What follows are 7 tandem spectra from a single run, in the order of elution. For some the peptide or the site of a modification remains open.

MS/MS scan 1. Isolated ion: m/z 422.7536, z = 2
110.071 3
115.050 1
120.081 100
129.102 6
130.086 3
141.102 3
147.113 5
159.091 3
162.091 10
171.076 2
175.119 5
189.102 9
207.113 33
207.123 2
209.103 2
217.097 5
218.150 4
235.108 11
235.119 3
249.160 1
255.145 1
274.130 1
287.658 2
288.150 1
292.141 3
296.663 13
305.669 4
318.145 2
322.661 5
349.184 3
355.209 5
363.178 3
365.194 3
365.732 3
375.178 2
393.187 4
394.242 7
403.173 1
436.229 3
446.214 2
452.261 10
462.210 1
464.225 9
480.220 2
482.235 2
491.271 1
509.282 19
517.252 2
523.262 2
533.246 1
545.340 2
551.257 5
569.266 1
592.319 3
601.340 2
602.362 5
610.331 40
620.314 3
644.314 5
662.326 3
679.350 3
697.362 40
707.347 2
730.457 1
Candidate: K[+114.0429]GSALVR (confidence 90%)
Mods: a diglycine remnant of ubiquitin on K1; Precursor mass error: -0.0 ppm; Explained intensity: 3%; Organism: Phaffia rhodozyma
Fragment matches: 175.119 [y1]; 545.340 [y5]; 602.362 [y6]
Probably mixed in: FSTGPHAK (2+, m/z 422.72): 147.113 [y1]; 218.150 [y2]; 235.108 [b2]; 355.209 [y3]; 452.261 [y4]; 509.282 [y5]; 610.331 [y6]; 697.362 [y7]

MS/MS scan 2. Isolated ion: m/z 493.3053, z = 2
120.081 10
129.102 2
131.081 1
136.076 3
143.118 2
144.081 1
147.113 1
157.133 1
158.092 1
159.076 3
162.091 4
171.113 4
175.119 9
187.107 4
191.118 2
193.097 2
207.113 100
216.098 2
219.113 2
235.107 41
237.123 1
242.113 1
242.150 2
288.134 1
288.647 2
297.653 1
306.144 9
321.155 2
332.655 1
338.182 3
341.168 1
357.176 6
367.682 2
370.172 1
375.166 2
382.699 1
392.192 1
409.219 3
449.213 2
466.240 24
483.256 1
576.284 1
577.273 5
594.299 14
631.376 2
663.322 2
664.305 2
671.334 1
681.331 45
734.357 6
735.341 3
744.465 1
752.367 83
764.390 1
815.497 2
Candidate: VAAIELK[+114.0429]K (confidence 90%)
Mods: a diglycine remnant of ubiquitin on K7; Precursor mass error: -0.7 ppm; Explained intensity: 4%; Organism: Phaffia rhodozyma
Fragment matches: 129.102 [y1-H2O]; 143.118 [a2]; 147.113 [y1]; 171.113 [b2]; 242.150 [b3]; 631.376 [y4]; 744.465 [y5]; 815.497 [y6]

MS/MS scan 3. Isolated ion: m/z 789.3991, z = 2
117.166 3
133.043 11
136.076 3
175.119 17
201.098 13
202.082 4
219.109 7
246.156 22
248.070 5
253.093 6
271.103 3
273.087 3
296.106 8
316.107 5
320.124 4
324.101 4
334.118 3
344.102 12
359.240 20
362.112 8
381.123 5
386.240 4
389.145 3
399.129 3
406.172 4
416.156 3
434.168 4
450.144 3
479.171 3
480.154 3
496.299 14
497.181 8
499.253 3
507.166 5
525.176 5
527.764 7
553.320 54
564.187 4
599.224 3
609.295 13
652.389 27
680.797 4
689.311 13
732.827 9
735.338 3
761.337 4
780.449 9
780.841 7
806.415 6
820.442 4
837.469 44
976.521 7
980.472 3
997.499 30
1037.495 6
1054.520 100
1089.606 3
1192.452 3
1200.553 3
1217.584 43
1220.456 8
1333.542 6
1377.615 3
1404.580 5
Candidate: TDGSQLGLGPEHPAAK (confidence 90%)
Mods: none; Precursor mass error: -0.6 ppm; Explained intensity: 4%; Organism: Phaffia rhodozyma
Fragment matches: 386.240 [y4]; 806.415 [y8]; 976.521 [y10]; 1037.495 [b11-H2O]; 1089.606 [y11]

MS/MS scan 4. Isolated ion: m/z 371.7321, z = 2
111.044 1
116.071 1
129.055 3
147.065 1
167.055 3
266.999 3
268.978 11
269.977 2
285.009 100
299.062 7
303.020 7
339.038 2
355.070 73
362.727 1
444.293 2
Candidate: QGLGLVR (confidence 60%); none of these (confidence 40%)
Fragment matches: 362.727 [prec-H2O^2]; 444.293 [y4]

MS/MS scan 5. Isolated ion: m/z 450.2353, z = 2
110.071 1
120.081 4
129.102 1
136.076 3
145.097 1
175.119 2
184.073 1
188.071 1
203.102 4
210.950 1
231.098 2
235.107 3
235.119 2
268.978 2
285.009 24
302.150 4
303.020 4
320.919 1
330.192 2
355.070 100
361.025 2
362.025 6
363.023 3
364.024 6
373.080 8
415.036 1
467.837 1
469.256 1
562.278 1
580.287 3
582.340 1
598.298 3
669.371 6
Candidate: TESLFFR (confidence 90%)
Mods: none; Precursor mass error: +1.3 ppm; Explained intensity: 10%; Organism: Phaffia rhodozyma
Fragment matches: 120.081 [imm. F]; 175.119 [y1]; 203.102 [a2]; 231.098 [b2]; 469.256 [y3]; 582.340 [y4]; 669.371 [y5]

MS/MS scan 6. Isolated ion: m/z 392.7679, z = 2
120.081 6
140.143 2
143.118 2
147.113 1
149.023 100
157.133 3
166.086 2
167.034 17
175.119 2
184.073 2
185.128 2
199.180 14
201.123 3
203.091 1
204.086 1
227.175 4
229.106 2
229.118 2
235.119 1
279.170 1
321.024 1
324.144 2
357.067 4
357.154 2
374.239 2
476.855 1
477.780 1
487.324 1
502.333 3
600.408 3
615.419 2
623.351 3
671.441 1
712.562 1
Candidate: LALLGLGK (confidence 90%)
Mods: none; Precursor mass error: -0.7 ppm; Explained intensity: 7%; Organism: Phaffia rhodozyma
Fragment matches: 147.113 [y1]; 157.133 [a2]; 185.128 [b2]; 374.239 [y4]; 487.324 [y5]; 600.408 [y6]; 671.441 [y7]

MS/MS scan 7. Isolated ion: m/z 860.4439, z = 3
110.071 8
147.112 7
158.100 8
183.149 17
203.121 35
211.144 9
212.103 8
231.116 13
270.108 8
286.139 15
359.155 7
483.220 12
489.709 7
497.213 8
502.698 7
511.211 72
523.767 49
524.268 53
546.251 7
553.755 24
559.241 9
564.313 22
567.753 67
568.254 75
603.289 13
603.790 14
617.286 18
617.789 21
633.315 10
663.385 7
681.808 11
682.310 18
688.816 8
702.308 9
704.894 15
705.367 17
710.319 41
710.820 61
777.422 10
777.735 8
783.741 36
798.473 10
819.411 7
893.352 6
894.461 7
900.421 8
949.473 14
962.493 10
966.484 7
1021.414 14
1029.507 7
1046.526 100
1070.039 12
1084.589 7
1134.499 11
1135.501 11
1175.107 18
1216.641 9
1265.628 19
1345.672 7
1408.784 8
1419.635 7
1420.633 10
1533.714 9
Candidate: MVPISQHLLGTHPTTFNPTAFNR (confidence 90%)
Mods: none; Precursor mass error: -0.6 ppm; Explained intensity: 16%; Organism: Phaffia rhodozyma
Fragment matches: 110.071 [imm. H]; 203.121 [a2]; 231.116 [b2]; 633.315 [y11^2]; 705.367 [y6]; 783.741 [y21^3]; 819.411 [y7]; 962.493 [y17^2]; 966.484 [y8]; 1070.039 [y19^2]; 1175.107 [y21^2]; 1265.628 [y11]

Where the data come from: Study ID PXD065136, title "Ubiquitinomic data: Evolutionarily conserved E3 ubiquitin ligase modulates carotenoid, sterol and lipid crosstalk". Sampled organism(s): Phaffia rhodozyma. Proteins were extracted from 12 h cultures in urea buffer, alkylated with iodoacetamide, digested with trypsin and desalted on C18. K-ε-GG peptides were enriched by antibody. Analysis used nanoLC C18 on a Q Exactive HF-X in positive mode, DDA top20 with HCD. The sample: strain: CBS 6938; material: cells; time: 12 h culture; extract: K-ε-GG ubiquitin remnant peptide enrichment. Proteolysis: trypsin. How were the spectra acquired? On Q Exactive HF-X, using HCD.